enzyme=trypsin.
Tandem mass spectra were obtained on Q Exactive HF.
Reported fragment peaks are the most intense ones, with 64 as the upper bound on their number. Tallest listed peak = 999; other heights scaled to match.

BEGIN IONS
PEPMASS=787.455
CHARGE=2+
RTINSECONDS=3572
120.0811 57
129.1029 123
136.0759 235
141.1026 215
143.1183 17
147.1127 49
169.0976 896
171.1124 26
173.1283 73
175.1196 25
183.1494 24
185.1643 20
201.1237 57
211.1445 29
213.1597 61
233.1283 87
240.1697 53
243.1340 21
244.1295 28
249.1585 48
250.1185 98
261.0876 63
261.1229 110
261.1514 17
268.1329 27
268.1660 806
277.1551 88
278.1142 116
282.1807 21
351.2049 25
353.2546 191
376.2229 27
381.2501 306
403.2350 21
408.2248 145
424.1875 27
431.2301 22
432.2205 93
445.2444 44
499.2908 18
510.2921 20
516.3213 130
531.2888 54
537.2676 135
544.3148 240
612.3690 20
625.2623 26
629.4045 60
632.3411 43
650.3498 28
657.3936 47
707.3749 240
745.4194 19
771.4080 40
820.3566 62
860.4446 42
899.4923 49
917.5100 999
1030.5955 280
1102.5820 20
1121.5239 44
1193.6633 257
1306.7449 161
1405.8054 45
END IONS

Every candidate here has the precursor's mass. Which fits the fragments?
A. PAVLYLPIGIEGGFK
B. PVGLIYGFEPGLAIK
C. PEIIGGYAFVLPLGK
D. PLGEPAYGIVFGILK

Selected: A, PAVLYLPIGIEGGFK.

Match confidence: confident
Peak annotations: 147.1127: y1 +K, 351.2049: y3 +GF, 408.2248: y4 +G, 537.2676: y5 +E, 650.3498: y6 +I, 707.3749: y7 +G, 917.5100: y9 +PI, 1030.5955: y10 +L, 1193.6633: y11 +Y, 1306.7449: y12 +L, 1405.8054: y13 +V, 169.0976: b2 +PA, 268.1660: b3 +V, 381.2501: b4 +L, 544.3148: b5 +Y, 657.3936: b6 +L, 129.1029: y1-H2O, 277.1551: y2-NH3, 632.3411: y6-H2O, 899.4923: y9-H2O, 141.1026: a2, 240.1697: a3, 353.2546: a4, 516.3213: a5, 629.4045: a6, 143.1183: internal AV-CO, 171.1124: internal AV, 183.1494: internal LP-CO, 185.1643: internal VL-CO, 211.1445: internal LP, 213.1597: internal VL, 243.1340: internal IE, 376.2229: internal VLY, 510.2921: internal PIGIE, 120.0811: imm(F), 136.0759: imm(Y)